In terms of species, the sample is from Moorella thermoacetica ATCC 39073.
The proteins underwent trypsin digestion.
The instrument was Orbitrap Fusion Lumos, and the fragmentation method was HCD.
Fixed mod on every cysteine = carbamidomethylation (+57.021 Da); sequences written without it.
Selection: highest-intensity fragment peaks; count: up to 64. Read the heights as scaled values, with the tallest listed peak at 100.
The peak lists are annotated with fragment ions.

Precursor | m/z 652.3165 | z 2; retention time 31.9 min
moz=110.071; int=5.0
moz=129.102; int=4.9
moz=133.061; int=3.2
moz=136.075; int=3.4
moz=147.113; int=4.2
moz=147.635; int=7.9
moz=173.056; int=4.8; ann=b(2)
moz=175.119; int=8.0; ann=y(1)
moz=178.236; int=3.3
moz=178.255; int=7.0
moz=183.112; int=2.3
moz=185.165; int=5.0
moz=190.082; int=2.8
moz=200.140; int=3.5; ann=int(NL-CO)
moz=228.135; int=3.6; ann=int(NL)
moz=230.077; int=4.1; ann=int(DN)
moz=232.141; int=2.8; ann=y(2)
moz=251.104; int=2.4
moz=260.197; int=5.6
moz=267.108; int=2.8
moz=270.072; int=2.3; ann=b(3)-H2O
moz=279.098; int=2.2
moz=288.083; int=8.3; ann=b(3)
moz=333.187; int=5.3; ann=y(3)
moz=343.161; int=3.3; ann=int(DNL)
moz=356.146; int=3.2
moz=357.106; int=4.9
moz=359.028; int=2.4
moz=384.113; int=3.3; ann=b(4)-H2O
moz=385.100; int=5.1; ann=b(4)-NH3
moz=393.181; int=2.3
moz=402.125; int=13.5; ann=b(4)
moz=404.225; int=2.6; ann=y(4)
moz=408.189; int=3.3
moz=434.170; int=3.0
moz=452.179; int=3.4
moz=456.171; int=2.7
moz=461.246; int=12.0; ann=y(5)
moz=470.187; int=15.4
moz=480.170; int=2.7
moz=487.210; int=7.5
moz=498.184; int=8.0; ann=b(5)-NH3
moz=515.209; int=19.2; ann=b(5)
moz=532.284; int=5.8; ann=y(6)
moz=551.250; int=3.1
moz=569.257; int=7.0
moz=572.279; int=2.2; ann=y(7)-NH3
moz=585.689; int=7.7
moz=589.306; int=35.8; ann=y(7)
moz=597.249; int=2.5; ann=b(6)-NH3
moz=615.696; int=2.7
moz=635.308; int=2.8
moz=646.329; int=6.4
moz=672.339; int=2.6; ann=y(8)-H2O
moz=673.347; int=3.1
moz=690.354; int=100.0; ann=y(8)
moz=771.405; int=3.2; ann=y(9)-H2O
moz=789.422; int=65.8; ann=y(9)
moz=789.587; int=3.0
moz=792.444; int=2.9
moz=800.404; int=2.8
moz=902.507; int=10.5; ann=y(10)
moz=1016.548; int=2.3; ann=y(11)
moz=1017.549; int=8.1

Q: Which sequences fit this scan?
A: DGDNLVTGAGATGR, confident